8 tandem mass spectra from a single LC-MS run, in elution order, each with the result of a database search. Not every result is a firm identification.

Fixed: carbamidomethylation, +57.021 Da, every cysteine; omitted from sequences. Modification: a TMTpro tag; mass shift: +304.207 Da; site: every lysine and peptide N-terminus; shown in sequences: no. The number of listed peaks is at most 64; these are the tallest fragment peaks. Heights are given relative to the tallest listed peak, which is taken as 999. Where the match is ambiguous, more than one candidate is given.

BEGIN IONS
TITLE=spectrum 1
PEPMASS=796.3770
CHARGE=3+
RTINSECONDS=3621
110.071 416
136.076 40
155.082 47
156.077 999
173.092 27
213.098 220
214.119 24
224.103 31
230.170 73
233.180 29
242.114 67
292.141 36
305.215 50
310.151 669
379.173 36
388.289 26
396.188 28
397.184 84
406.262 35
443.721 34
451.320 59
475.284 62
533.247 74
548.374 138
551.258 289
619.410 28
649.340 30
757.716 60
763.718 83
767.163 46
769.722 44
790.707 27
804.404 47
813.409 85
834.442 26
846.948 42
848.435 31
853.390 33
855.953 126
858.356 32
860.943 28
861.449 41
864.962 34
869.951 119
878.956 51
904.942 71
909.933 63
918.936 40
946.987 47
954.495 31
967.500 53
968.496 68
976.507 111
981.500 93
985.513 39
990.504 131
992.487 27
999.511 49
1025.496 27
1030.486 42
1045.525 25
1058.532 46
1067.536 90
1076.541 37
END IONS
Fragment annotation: 156.077 is y1; 213.098 is y2; 310.151 is y3; 397.184 is y4; 551.258 is y6; 992.487 is y11; 406.262 is b1; 918.936 is b14++; 292.141 is y3-H2O; 379.173 is y4-H2O; 533.247 is y6-H2O; 475.284 is b2-H3PO4; 858.356 is b5-H2O; 649.340 is b9-H3PO4++; 813.409 is b13-H3PO4++; 853.390 is b13-H2O++; 869.951 is b14-H3PO4++; 909.933 is b14-H2O++; 946.987 is b16-H3PO4++; 990.504 is b17-H3PO4++; 1030.486 is b17-H2O++; 1067.536 is b19-H3PO4++; 763.718 is p-H3PO4+++; 790.707 is p-NH3+++; 155.082 is internal-PG; 224.103 is internal-PGS-H2O; 242.114 is internal-PGS; 396.188 is internal-PGSPG; 110.071 is imm. H; 136.076 is imm. Y; 305.215 is tag ion
Call: TS[+79.9663]SESIYSRPGSSIPGSPGH
How sure: 0.60
Lower-ranked matches: TSS[+79.9663]ESIYSRPGSSIPGSPGH (confidence 0.20); TSSES[+79.9663]IYSRPGSSIPGSPGH (confidence 0.05)
Protein's organism: Mus musculus; Measured neutral mass: 2386.109 Da

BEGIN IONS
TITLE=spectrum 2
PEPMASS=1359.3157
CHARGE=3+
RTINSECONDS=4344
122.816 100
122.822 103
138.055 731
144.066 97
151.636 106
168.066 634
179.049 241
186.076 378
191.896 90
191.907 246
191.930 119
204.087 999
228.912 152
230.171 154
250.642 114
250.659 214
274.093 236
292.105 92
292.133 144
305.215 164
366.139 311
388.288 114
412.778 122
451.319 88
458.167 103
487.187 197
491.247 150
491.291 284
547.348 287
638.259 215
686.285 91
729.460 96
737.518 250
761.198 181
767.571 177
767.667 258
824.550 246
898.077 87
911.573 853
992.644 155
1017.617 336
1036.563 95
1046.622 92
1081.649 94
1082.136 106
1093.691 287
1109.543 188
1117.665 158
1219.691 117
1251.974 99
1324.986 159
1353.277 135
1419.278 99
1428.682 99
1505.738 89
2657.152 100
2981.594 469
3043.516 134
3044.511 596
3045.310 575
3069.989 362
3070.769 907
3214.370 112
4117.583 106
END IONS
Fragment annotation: 179.049 is y1; 292.133 is y2; 737.518 is b1; 824.550 is b2; 412.778 is b2++; 992.644 is b4; 1093.691 is b5; 547.348 is b5++; 911.573 is b9++; 1017.617 is b11++; 1081.649 is b13++; 1419.278 is b20++; 638.259 is y6-H3PO4; 729.460 is internal-PQAK; 305.215 is tag ion
Call: KSPATPQAKPDGAAGM[+15.9949]AAEEEEDEYS[+79.9663]GGLC selected as M+1
How sure: 0.90
Modifications: oxidation on M16 and phosphorylation on S26; Elemental formula: C150[13C]21H272N37[15N]6O64PS2; Explained intensity: 24%; Protein's organism: Mus musculus; Measured neutral mass: 4074.925 Da (M+1 peak); Order not fixed by the main ion series: P3-A4, P6-K9, P10-D11, G12-A13, A14-E20, E21-G28

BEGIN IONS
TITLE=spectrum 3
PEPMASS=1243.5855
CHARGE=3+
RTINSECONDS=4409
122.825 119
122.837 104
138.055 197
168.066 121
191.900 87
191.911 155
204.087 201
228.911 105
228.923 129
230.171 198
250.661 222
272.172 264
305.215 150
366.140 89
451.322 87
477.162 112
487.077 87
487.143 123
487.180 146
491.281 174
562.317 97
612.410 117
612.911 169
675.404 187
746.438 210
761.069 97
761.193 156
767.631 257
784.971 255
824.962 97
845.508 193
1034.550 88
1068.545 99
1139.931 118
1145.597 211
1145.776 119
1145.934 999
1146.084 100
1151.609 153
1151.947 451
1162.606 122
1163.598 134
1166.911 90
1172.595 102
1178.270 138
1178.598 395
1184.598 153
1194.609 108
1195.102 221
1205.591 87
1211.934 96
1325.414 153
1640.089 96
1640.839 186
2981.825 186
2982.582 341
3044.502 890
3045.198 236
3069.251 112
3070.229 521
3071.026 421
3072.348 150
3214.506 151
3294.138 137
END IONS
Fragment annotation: 272.172 is y2; 612.410 is y5++; 784.971 is y8++; 562.317 is b2; 675.404 is b3; 746.438 is b4; 845.508 is b5; 305.215 is tag ion; 612.911 is y5++ isotope
Call: EQLAVNQVNS[+79.9663]ES[+79.9663]DS[+79.9663]DSEESKKPR
How sure: 0.35
Lower-ranked matches: EQLAVNQVNSES[+79.9663]DS[+79.9663]DS[+79.9663]EESKKPR (confidence 0.05); EQLAVNQVNS[+79.9663]ESDS[+79.9663]DS[+79.9663]EESKKPR (confidence 0.05); EQLAVNQVNS[+79.9663]ES[+79.9663]DSDS[+79.9663]EESKKPR (confidence 0.05)
Measured neutral mass: 3727.735 Da

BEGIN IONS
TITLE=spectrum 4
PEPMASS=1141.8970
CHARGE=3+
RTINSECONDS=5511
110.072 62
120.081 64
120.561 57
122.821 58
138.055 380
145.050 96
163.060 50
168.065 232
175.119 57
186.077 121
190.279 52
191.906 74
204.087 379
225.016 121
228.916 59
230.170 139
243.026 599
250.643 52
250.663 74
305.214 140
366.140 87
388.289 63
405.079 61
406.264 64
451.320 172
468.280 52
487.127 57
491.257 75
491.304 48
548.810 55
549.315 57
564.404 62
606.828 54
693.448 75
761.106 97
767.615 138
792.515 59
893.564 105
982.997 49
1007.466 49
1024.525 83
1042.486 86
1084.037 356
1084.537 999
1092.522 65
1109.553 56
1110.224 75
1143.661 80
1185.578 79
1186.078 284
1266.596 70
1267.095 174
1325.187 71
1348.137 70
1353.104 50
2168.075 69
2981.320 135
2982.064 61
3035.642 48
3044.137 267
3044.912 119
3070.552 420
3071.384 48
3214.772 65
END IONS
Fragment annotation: 451.320 is y1; 564.404 is y2; 693.448 is y3; 792.515 is y4; 893.564 is y5; 1143.661 is y7; 548.810 is b4++; 1267.095 is b18-H3PO4++; 305.214 is tag ion; 549.315 is b4++ isotope
Call: KDEDNSDEQES[+79.9663]SGAVSYTVELK selected as M+1
How sure: 0.30
Lower-ranked matches: KDEDNSDEQESS[+79.9663]GAVSYTVELK selected as M+1 (confidence 0.30); KDEDNS[+79.9663]DEQESSGAVSYTVELK selected as M+1 (confidence 0.25)
Protein's organism: Mus musculus; Measured neutral mass: 3422.669 Da (M+1 peak)

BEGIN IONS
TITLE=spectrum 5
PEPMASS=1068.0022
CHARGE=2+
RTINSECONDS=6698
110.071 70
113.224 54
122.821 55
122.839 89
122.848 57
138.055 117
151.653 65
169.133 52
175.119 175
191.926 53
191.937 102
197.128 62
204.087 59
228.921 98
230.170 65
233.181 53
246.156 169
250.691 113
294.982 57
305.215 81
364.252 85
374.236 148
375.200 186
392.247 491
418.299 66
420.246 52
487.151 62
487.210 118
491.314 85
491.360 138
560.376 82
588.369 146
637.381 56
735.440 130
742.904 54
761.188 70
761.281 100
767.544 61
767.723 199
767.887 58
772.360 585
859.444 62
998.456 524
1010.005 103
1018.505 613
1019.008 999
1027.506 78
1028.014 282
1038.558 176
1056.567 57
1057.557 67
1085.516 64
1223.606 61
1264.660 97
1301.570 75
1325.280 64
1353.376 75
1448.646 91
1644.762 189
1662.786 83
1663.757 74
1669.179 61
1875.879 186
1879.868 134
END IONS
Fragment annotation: 175.119 is y1; 246.156 is y2; 375.200 is y3; 772.360 is y8; 998.456 is y10; 392.247 is b1; 588.369 is b3; 735.440 is b4; 1644.762 is b13; 1301.570 is y13-H3PO4; 1448.646 is y14-H3PO4; 1038.558 is b7-H3PO4; 1264.660 is b9-H3PO4; 364.252 is a1; 560.376 is a3; 1018.505 is p-H3PO4++; 169.133 is internal-PV-CO; 197.128 is internal-PV; 305.215 is tag ion; 1019.008 is p-H3PO4++ isotope
Call: SPVFSFS[+79.9663]PEPGAGDEAR selected as M+1
How sure: 0.80
Lower-ranked matches: SPVFS[+79.9663]FSPEPGAGDEAR selected as M+1 (confidence 0.15)
Protein's organism: Mus musculus; Measured neutral mass: 2133.990 Da (M+1 peak)

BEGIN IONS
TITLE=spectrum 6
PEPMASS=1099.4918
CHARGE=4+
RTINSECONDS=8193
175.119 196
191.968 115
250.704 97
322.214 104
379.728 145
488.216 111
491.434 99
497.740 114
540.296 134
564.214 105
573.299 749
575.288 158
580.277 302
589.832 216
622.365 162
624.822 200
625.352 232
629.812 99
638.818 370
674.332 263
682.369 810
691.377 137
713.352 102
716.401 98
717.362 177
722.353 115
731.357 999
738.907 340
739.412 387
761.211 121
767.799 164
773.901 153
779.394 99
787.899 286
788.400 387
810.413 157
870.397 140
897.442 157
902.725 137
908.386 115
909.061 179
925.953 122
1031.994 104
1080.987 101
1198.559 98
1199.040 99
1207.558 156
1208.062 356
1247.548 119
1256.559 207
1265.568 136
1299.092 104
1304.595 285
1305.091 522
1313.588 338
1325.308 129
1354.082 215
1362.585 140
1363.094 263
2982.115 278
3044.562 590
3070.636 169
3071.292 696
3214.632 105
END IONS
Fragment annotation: 175.119 is y1; 573.299 is y5; 908.386 is y8; 638.818 is b8++; 674.332 is b9++; 731.357 is b10++; 787.899 is b11++; 713.352 is y7-H3PO4; 810.413 is y8-H3PO4; 1080.987 is y20-H3PO4++; 322.214 is b3-H3PO4++; 379.728 is b4-H3PO4++; 540.296 is b7-H3PO4++; 580.277 is b7-H2O++; 589.832 is b8-H3PO4++; 629.812 is b8-H2O++; 625.352 is b9-H3PO4++; 682.369 is b10-H3PO4++; 722.353 is b10-H2O++; 738.907 is b11-H3PO4++; 739.412 is b11-H3PO4++ isotope; 788.400 is b11++ isotope
Call: RLS[+79.9663]DSSFVANLPNGYMPDLQRPESSSSS[+79.9663]PAS[+79.9663]PATER
How sure: 0.70
Lower-ranked matches: RLS[+79.9663]DSSFVANLPNGY[+79.9663]MPDLQRPESSSSSPAS[+79.9663]PATER (confidence 0.20)
Protein's organism: Mus musculus; Measured neutral mass: 4393.938 Da

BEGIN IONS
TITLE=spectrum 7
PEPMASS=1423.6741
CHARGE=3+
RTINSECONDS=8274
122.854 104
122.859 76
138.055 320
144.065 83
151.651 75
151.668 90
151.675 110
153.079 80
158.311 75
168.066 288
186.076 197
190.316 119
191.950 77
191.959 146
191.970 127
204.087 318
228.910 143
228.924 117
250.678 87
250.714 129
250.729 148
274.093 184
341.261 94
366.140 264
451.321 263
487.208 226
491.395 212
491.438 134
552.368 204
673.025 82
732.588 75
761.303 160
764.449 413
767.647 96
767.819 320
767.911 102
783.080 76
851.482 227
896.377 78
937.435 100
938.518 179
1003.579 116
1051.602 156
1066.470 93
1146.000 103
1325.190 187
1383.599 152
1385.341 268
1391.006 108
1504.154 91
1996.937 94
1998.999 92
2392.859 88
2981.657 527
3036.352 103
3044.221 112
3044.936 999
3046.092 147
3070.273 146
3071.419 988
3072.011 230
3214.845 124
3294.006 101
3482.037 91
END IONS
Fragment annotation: 451.321 is y1; 552.368 is y2; 764.449 is y4; 851.482 is y5; 938.518 is y6; 1051.602 is y7; 937.435 is b6; 1066.470 is b7; 1383.599 is b10
Call: EEGEGMETTDSESVSSAGTHIQS[+79.9663]LEQLLSSPDTK selected as M+1
How sure: 0.20
Lower-ranked matches: EEGEGMETTDSES[+79.9663]VSSAGTHIQSLEQLLSSPDTK selected as M+1 (confidence 0.15); EEGEGMETTDSESVS[+79.9663]SAGTHIQSLEQLLSSPDTK selected as M+1 (confidence 0.15); EEGEGMETTDSESVSS[+79.9663]AGTHIQSLEQLLSSPDTK selected as M+1 (confidence 0.15)
Measured neutral mass: 4268.000 Da (M+1 peak)

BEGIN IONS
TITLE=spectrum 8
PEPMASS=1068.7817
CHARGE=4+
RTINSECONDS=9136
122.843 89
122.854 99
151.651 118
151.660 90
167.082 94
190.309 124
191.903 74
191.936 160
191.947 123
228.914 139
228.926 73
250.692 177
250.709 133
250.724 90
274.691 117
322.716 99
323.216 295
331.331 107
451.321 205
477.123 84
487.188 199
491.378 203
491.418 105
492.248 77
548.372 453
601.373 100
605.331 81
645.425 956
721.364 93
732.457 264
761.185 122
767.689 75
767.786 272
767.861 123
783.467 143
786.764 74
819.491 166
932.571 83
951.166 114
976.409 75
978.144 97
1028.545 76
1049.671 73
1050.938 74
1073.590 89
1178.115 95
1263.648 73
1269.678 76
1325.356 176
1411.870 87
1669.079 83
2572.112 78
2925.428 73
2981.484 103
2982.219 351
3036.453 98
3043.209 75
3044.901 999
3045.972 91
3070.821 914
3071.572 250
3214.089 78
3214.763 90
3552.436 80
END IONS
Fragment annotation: 451.321 is y1; 548.372 is y2; 274.691 is y2++; 645.425 is y3; 323.216 is y3++; 732.457 is y4; 819.491 is y5; 932.571 is y6; 601.373 is b3-H3PO4; 721.364 is b10-H3PO4++
Call: RAS[+79.9663]GQS[+79.9663]FEVILKS[+79.9663]PSDLS[+79.9663]PESPVLSSPPK
How sure: 0.20
Lower-ranked matches: RAS[+79.9663]GQS[+79.9663]FEVILKSPSDLS[+79.9663]PES[+79.9663]PVLSSPPK (confidence 0.15); RAS[+79.9663]GQS[+79.9663]FEVILKS[+79.9663]PSDLSPES[+79.9663]PVLSSPPK (confidence 0.15); RASGQSFEVILKS[+79.9663]PS[+79.9663]DLS[+79.9663]PES[+79.9663]PVLSSPPK (confidence 0.10)
Measured neutral mass: 4271.098 Da

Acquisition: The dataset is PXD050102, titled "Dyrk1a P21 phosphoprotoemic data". Organism of origin: Mus musculus. Sample conditions: material: whole brain; time: postnatal day 21; extract: phosphopeptide immunoaffinity enrichment. The enzyme used for digestion was trypsin. Mass spectrometer Orbitrap Fusion, fragmentation HCD.